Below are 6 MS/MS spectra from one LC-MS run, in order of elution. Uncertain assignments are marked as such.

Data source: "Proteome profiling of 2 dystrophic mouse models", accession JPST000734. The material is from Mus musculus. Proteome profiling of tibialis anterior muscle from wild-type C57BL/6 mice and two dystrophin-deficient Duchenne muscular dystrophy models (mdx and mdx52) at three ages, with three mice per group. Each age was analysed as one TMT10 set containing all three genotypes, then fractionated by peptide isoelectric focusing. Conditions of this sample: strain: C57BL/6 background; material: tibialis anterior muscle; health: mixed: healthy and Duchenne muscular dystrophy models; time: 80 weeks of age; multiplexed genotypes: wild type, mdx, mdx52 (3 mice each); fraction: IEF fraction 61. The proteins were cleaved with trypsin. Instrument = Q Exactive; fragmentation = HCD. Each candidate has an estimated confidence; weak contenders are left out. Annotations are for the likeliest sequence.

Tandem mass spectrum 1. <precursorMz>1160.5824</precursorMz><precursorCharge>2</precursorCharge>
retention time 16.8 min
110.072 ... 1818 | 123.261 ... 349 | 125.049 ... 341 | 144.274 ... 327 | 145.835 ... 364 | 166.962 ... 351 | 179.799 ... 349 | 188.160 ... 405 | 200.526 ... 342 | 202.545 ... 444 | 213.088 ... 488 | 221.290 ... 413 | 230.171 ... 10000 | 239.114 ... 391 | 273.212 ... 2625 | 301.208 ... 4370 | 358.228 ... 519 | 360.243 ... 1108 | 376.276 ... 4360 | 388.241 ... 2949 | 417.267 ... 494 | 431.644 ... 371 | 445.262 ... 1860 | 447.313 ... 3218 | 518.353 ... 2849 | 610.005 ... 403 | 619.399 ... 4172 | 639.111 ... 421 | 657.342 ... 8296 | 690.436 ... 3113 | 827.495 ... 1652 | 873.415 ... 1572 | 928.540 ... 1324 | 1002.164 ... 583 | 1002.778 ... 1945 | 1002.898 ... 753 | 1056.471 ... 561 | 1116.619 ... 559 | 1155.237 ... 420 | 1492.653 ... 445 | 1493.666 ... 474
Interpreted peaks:
- imm H, 110.072
- internal PD, 213.088
- cleaved tag, 230.171
- internal TH, 239.114
- a1, 273.212
- b1, 301.208
- a2, 360.243
- y1, 376.276
- b2, 388.241
- a3, 417.267
- b3, 445.262
- y2, 447.313
- y3, 518.353
- y4, 619.399
- b5, 657.342
- y5, 690.436
- y6, 827.495
- b7, 873.415
- y7, 928.540
- y9, 1116.619
- b13, 1492.653
- b13 13C, 1493.666
Proposed sequence: [TMT6plex]-ASGPDSENSETSTHATAAK[TMT6plex] via the M+1 peak
Confidence: firm, 99%
Mods: a TMT 6/10/11-plex tag on the N-terminus and a TMT 6/10/11-plex tag on K19
Calculated monoisotopic mass: 2318.1392 Da
Bond coverage: 13 of 18
Protein match: Protein phosphatase 1 regulatory subunit 12B (Ppp1r12b, Q8BG95)
Taxon: Mus musculus

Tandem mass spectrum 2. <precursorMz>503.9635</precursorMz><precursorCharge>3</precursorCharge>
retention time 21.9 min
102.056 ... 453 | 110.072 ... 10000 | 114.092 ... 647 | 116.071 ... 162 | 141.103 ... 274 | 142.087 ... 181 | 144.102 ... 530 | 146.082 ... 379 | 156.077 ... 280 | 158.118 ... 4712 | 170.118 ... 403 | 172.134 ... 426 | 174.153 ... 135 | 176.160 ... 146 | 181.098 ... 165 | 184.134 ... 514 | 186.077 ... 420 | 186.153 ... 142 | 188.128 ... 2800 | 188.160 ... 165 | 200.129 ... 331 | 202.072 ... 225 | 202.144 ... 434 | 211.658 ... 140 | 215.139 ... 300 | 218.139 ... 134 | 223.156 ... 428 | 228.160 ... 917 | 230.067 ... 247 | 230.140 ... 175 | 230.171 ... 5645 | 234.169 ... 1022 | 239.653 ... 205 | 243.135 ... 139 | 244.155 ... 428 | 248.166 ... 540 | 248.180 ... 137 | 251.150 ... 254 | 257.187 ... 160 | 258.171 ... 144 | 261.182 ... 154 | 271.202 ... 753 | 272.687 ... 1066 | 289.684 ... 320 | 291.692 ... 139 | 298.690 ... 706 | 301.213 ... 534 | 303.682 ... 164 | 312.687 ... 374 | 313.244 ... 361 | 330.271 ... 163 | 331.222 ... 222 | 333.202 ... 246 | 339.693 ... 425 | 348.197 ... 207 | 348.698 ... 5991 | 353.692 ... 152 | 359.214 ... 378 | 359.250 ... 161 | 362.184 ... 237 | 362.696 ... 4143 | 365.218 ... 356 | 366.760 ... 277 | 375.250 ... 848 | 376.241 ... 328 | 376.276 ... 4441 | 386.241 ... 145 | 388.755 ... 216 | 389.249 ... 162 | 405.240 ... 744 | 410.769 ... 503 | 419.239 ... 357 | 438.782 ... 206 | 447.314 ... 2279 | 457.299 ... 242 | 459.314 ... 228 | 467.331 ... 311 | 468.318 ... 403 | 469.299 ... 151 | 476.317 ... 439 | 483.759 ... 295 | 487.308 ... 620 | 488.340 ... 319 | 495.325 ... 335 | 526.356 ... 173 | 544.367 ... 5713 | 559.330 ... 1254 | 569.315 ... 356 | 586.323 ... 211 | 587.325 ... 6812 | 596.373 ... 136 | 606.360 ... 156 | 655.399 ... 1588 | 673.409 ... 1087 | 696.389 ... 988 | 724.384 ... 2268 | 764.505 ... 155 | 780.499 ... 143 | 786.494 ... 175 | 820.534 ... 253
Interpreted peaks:
- imm E, 102.056
- imm H, 110.072
- internal IE-28, 215.139
- internal HI-28, 223.156
- cleaved tag, 230.171
- internal IE, 243.135
- internal HI, 251.150
- y3^2, 272.687
- a1, 331.222
- b3-18^2, 353.692
- b1, 359.214
- y1-17, 359.250
- b3^2, 362.696
- y1, 376.276
- b4^2, 419.239
- y2, 447.314
- b5^2, 483.759
- y3-18, 526.356
- y3, 544.367
- a2, 559.330
- b2-18, 569.315
- b2, 587.325
- y4-18, 655.399
- y4, 673.409
- a3, 696.389
- b3, 724.384
- y5, 786.494
Proposed sequence: [TMT6plex]-EK[Succinyl]HIEPAK[TMT6plex]
Confidence: good, 90%
Mods: a TMT 6/10/11-plex tag on the N-terminus, succinylation on K2 and a TMT 6/10/11-plex tag on K8
Calculated monoisotopic mass: 1508.8604 Da
Bond coverage: 7 of 7
Protein match: Triadin (Trdn, E9Q9K5)
Taxon: Mus musculus

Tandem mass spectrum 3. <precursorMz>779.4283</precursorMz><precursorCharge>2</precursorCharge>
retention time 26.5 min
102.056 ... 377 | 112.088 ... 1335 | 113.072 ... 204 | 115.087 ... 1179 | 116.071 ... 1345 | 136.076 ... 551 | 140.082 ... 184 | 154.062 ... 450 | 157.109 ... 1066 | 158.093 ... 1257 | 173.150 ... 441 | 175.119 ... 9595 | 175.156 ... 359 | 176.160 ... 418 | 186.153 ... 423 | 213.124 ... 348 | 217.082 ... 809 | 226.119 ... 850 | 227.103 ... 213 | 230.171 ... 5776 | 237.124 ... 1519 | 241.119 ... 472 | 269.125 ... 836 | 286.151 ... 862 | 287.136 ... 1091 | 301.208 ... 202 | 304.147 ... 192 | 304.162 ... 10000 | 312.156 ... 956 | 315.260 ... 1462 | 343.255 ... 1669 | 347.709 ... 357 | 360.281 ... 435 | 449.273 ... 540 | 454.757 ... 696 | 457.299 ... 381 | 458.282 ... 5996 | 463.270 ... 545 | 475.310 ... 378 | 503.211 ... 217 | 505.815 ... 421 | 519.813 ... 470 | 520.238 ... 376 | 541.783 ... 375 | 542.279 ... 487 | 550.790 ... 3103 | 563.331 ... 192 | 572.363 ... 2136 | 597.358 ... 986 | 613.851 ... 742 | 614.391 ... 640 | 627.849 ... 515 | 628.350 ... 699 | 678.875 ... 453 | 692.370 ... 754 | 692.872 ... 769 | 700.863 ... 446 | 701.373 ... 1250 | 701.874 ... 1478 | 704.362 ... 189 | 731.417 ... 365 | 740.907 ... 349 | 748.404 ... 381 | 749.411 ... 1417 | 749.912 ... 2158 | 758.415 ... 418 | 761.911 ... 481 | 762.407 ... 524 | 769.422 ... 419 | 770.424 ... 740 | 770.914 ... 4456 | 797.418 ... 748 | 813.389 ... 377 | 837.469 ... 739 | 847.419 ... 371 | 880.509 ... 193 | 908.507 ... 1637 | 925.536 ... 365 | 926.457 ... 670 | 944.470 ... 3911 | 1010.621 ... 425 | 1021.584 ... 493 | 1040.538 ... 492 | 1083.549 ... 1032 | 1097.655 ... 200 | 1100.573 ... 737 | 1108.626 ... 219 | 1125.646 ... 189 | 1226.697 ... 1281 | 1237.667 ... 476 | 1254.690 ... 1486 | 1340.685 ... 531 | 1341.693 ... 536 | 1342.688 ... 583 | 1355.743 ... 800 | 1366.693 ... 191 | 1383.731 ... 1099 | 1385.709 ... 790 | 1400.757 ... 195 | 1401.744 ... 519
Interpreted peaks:
- imm E, 102.056
- imm R-17, 112.088
- y1-18, 157.109
- y1-17, 158.093
- y1, 175.119
- internal PE[Methyl]-28, 213.124
- internal SE, 217.082
- cleaved tag, 230.171
- internal PE[Methyl], 241.119
- y2-18, 286.151
- y2-17, 287.136
- y2, 304.162
- internal PE[Methyl]A, 312.156
- a1, 315.260
- b1, 343.255
- b6-17^2, 454.757
- b2, 458.282
- b6^2, 463.270
- y4-17, 503.211
- b7^2, 519.813
- y4, 520.238
- y9-18^2, 541.783
- y9-17^2, 542.279
- y9^2, 550.790
- b8^2, 563.331
- b3-17, 597.358
- b9^2, 627.849
- b9^2 13C, 628.350
- b10^2, 692.370
- b10^2 13C, 692.872
- y6, 704.362
- p-18^2, 770.424
- p-17^2, 770.914
- b5-17, 837.469
- y7, 847.419
- b6-17, 908.507
- b6, 925.536
- y8-18, 926.457
- y8, 944.470
- b7-17, 1021.584
- y9-17, 1083.549
- a8, 1097.655
- y9, 1100.573
- b8-17, 1108.626
- b8, 1125.646
- a9, 1226.697
- b9-17, 1237.667
- b9, 1254.690
- a10, 1355.743
- b10, 1383.731
Proposed sequence: [TMT6plex]-IDRPE[Methyl]AISEER
Confidence: good, 90%
Mods: a TMT 6/10/11-plex tag on the N-terminus and methylation on E5
Calculated monoisotopic mass: 1556.8361 Da
Bond coverage: 10 of 10
Protein match: Small COPII coat GTPase SAR1B (Sar1b, Q9CQC9)
Taxon: Mus musculus

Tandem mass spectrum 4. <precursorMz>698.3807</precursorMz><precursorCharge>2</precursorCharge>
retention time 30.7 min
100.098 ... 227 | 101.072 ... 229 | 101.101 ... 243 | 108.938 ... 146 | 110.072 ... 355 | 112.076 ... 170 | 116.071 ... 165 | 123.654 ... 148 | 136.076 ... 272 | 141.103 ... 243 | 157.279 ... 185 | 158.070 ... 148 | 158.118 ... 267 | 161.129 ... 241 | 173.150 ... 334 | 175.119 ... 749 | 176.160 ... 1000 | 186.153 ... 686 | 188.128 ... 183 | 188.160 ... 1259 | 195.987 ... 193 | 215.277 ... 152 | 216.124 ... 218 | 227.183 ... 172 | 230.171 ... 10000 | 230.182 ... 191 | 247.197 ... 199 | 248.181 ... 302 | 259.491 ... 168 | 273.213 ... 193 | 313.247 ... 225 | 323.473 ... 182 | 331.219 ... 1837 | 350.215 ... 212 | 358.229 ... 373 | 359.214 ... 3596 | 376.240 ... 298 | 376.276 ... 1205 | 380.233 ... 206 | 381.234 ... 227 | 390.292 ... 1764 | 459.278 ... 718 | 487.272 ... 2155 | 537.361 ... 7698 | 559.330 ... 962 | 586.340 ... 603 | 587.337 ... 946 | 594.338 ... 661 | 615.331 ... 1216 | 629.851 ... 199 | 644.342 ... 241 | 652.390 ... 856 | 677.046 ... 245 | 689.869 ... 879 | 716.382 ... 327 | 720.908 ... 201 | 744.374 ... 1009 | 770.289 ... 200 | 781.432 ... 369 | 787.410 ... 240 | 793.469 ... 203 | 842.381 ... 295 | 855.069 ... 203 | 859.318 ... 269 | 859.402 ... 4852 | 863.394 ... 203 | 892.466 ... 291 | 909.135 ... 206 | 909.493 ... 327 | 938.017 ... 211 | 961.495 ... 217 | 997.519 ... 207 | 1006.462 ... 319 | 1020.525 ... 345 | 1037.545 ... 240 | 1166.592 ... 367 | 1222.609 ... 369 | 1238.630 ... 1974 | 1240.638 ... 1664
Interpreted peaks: nothing assigned
Proposed sequence: unidentified

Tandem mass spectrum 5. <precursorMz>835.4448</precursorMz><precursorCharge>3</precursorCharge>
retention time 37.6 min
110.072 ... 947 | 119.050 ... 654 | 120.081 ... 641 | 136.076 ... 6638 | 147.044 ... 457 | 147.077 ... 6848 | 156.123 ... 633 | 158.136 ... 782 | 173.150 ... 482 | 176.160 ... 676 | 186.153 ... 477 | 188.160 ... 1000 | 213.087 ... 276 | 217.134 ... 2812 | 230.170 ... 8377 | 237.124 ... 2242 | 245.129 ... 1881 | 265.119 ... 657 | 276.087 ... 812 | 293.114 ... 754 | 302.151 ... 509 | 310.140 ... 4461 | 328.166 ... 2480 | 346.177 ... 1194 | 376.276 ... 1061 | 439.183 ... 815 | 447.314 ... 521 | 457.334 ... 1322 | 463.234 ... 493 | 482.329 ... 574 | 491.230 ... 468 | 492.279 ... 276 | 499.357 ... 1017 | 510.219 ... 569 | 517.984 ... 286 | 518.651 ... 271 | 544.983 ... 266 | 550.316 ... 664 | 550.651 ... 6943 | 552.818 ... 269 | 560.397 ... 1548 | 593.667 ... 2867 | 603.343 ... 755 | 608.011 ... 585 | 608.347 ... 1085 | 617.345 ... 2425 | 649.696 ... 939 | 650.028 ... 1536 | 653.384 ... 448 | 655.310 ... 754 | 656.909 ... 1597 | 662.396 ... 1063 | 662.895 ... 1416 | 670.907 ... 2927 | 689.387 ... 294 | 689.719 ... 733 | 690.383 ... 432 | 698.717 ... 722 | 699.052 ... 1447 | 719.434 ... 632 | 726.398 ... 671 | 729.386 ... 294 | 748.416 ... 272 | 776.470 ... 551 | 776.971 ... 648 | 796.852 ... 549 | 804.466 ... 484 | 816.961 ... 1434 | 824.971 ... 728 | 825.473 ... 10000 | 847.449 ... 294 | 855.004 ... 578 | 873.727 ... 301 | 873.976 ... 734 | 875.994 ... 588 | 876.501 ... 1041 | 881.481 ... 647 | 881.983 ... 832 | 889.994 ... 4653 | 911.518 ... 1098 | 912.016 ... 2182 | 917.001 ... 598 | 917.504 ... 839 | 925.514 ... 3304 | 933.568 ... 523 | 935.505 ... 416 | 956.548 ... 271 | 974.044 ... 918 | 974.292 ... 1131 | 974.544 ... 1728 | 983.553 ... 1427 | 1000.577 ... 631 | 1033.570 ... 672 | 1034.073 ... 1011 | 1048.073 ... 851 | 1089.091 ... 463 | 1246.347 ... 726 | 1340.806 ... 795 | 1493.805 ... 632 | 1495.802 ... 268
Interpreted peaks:
- imm F, 120.081
- imm Y, 136.076
- y1, 147.077
- cleaved tag, 230.170
- y2-17, 293.114
- y2, 310.140
- internal PFT-18, 328.166
- internal PFT, 346.177
- internal PPDE, 439.183
- b2-17, 482.329
- b8^2, 492.279
- b2, 499.357
- internal PPDEA, 510.219
- y5, 655.310
- b9-17^2, 662.396
- b9-17^2 13C, 662.895
- b9^2, 670.907
- b10^2, 719.434
- b12-17^2, 816.961
- b12^2, 825.473
- b13-17^2, 881.481
- b13-17^2 13C, 881.983
- b13^2, 889.994
- b14-17^2, 917.001
- b14-17^2 13C, 917.504
- b14^2, 925.514
- b15^2, 974.044
- b15^2 13C, 974.544
- b8, 983.553
- b17-18^2, 1089.091
- b9, 1340.806
Proposed sequence: [TMT6plex]-LRPGSGGEK[TMT6plex]PPDEAPFTYQ
Confidence: firm, 99%
Mods: a TMT 6/10/11-plex tag on the N-terminus and a TMT 6/10/11-plex tag on K9
Calculated monoisotopic mass: 2503.3113 Da
Bond coverage: 10 of 18
Protein match: Titin (Ttn, A2ASS6)
Taxon: Mus musculus

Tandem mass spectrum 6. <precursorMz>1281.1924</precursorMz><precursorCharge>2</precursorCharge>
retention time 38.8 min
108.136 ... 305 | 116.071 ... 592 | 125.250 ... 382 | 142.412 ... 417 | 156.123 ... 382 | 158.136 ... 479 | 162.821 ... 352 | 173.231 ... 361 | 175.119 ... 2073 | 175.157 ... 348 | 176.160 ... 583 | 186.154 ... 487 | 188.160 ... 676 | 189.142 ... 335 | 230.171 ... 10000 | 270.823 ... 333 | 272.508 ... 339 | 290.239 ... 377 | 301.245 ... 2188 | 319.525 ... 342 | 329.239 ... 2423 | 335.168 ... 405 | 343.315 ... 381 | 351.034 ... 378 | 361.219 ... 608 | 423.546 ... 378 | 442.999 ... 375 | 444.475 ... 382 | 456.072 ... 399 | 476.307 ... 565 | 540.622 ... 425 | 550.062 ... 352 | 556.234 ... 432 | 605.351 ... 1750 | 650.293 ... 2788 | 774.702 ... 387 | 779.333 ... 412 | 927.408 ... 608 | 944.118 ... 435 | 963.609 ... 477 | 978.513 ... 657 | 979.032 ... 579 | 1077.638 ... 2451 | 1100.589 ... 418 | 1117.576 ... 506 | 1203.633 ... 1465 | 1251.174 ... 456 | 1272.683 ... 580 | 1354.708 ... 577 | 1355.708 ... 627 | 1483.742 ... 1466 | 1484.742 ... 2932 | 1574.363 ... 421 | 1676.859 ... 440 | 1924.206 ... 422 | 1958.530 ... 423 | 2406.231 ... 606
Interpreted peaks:
- y1, 175.119
- cleaved tag, 230.171
- a1, 301.245
- b1, 329.239
- y3, 361.219
- b2, 476.307
- b3, 605.351
- y5, 650.293
- y6, 779.333
- y12^2, 978.513
- b5, 1077.638
- b12^2, 1100.589
- y9, 1354.708
- y9 13C, 1355.708
- y10, 1483.742
- y10 13C, 1484.742
Proposed sequence: [TMT6plex]-VFEK[TMT6plex]DEAK[TMT6plex]FEC[Carbamidomethyl]EVSR via the M+1 peak
Confidence: firm, 99%
Mods: a TMT 6/10/11-plex tag on the N-terminus, a TMT 6/10/11-plex tag on K4, a TMT 6/10/11-plex tag on K8 and carbamidomethylation on C11
Calculated monoisotopic mass: 2559.3612 Da
Bond coverage: 9 of 14
Protein match: Titin (Ttn, A2ASS6)
Taxon: Mus musculus